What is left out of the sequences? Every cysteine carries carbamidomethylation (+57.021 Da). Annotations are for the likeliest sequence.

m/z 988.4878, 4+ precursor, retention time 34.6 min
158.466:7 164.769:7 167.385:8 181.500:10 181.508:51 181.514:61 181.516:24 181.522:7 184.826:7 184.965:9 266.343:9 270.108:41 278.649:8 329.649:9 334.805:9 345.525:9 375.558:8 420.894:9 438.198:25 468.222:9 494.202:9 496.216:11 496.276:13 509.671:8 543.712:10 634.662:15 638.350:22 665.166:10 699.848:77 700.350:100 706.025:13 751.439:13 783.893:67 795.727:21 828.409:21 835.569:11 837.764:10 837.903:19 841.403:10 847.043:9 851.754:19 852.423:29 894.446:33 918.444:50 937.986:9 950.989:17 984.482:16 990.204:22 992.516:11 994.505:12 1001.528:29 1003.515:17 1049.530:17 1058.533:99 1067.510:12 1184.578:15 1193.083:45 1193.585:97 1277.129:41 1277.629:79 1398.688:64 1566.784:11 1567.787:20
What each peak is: 496.276 -> y4, 638.350 -> y6, 751.439 -> y7, 1001.528 -> y9, 1398.688 -> y13, 699.848 -> y13++, 1566.784 -> y15, 783.893 -> y15++, 841.403 -> y16++, 918.444 -> y18++, 496.216 -> b4, 837.903 -> b15++, 894.446 -> b16++, 950.989 -> b17++, 994.505 -> b18++, 1058.533 -> b19++, 706.025 -> b19+++, 1193.083 -> b22++, 795.727 -> b22+++, 1277.129 -> b24++, 851.754 -> b24+++, 1067.510 -> b30+++, 1049.530 -> b19-H2O++, 1184.578 -> b22-NH3++, 468.222 -> a4, 270.108 -> PGD internal, 438.198 -> PGDPA internal, 700.350 -> y13++ isotope, 1193.585 -> b22++ isotope, 1277.629 -> b24++ isotope, 1567.787 -> y15 isotope
Leading candidate: DKDHPNDANMRPIIGILSQPGDPAPDGQSYIAASYVK
Estimated probability: 90%
Precursor error: -1.2 ppm
Share of listed intensity explained: 70%
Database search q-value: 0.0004
From protein: folate gamma-glutamyl hydrolase (CHLRE_06g275050v5, A8HVE0)
Taxon: Chlamydomonas reinhardtii
Measured neutral mass: 3949.922 Da

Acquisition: Organism: Chlamydomonas reinhardtii. Conditions of this sample: strain: CC-4422 (dhc1b-3, mt+); genotype: dhc1b-3 temperature-sensitive dynein-2 heavy chain mutant; material: cilia; treatment: 34 °C for 10 hours, in situ DSSO cross-linking; medium: Tris-acetate-phosphate (TAP); extract: DSSO cross-linked peptides, size exclusion chromatography fraction; fraction: SEC A4. Proteins were proteolysed with trypsin. Note that the instrument was Orbitrap Eclipse.